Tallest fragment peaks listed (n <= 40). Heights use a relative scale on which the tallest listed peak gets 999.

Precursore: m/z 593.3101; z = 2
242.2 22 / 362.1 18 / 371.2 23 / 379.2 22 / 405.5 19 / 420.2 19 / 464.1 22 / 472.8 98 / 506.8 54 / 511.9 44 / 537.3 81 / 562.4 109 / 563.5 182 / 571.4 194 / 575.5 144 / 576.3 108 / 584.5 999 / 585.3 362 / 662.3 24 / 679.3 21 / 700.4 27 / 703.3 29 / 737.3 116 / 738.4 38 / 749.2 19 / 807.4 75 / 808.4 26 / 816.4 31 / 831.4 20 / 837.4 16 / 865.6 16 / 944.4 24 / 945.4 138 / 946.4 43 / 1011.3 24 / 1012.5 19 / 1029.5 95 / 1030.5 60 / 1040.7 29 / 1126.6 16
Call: RPTPTFHSSR
Reliability: 98%
Next best: none in contention
Precursor error: +0.5 ppm
Share of listed intensity explained: 35%
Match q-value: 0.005
Source protein: Microtubule-actin cross-linking factor 1, isoforms 6/7 (MACF1, O94854)
Protein positions: 3398-3407
Taxon: Homo sapiens
Observed mass: 1184.606 Da
Order not fixed by the main ion series: P2-F6, S8-R10
Fragment matches:
242.2 22 = ? / 362.1 18 = ? / 371.2 23 = ? / 379.2 22 = ? / 405.5 19 = ? / 420.2 19 = ? / 464.1 22 = ? / 472.8 98 = ? / 506.8 54 = ? / 511.9 44 = ? / 537.3 81 = ? / 562.4 109 = ? / 563.5 182 = ? / 571.4 194 = ? / 575.5 144 = ? / 576.3 108 = ? / 584.5 999 = precursor-H2O++ / 585.3 362 = ? / 662.3 24 = ? / 679.3 21 = ? / 700.4 27 = b6+ / 703.3 29 = ? / 737.3 116 = ? / 738.4 38 = ? / 749.2 19 = ? / 807.4 75 = ? / 808.4 26 = ? / 816.4 31 = ? / 831.4 20 = ? / 837.4 16 = b7+ / 865.6 16 = ? / 944.4 24 = ? / 945.4 138 = ? / 946.4 43 = ? / 1011.3 24 = ? / 1012.5 19 = ? / 1029.5 95 = y9+ / 1030.5 60 = y9+ isotope / 1040.7 29 = ? / 1126.6 16 = ?

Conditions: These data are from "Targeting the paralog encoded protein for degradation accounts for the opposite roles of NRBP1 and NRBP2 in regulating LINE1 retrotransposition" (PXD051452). Sample organism: Homo sapiens. Conditions of this sample: strain: MCF-7; material: cells; extract: immunoprecipitate, in-gel trypsin digest. Enzyme: trypsin. Fragment m/z values are accurate only to about 0.5.